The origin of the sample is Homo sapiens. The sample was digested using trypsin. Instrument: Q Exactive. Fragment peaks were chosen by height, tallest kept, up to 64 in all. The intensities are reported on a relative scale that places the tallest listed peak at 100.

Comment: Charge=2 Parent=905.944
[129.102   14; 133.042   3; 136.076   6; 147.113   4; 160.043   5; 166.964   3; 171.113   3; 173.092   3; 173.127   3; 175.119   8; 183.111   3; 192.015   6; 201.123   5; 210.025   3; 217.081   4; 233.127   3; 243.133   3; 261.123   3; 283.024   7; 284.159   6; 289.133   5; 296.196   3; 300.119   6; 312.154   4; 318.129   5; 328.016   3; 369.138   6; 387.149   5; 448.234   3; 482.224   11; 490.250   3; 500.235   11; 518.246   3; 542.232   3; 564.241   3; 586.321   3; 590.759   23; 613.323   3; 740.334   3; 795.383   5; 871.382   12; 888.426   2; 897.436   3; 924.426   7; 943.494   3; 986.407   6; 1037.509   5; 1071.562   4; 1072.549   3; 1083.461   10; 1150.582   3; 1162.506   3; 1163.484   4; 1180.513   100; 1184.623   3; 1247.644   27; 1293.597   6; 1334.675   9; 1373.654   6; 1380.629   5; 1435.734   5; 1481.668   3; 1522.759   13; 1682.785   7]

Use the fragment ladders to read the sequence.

Taking the precursor at m/z 905.944 with its charge of 2+, we get a neutral mass of 1809.873 Da.

y series from the C-terminal end, starting value H2O + H+ (19.018):
y1 175.119: +156.101 = R
y? 795.383: +620.264 = an unread stretch
y? 924.426: +129.043 = E
y? 1037.509: +113.083 = L/I
y? 1150.582: +113.073 = L/I
y? 1247.644: +97.062 = P
y? 1334.675: +87.031 = S
y? 1435.734: +101.059 = T
y? 1522.759: +87.025 = S
y? 1682.785: +160.026 = C(+57.02)
Whole peptide (MH+) minus the last y ion: 128.10 = K

Stepping through the b ions from the N-terminus, beginning from a proton (1.007):
b2 289.133: +288.126 = a mass that would fit C(+57.02) + K
b? 564.241: +275.108 = a mass that would fit F + Q, or M(+15.99) + Q

Sequence with mass gaps: KC[Carbamidomethyl]STSPLLE<gap 620.264>R. L = Leu or Ile.

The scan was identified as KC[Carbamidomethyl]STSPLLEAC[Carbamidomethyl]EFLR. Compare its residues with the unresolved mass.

The gap of 620.264 is AC[Carbamidomethyl]EFL, calculated 620.263.
The peptide's calculated mass is 1809.875 Da.

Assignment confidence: confident, 99%
Explained peaks: 133.042: Imm-C(cam) | 175.119: y1 | 289.133: b2 | 564.241: b5 | 795.383: y6 | 897.436: p-NH3²⁺ | 924.426: y7 | 1037.509: y8 | 1150.582: y9 | 1247.644: y10 | 1334.675: y11 | 1435.734: y12 | 1522.759: y13 | 1682.785: y14
Another precursor seems to contribute: ISETSLPPDMYEC[Carbamidomethyl]LR (2+, m/z 905.92): 201.123: b2 | 448.234: y3 | 518.246: b5 | 871.382: y6 | 986.407: y7 | 1083.461: y8 | 1180.513: y9 | 1293.597: y10 | 1380.629: y11 | 1481.668: y12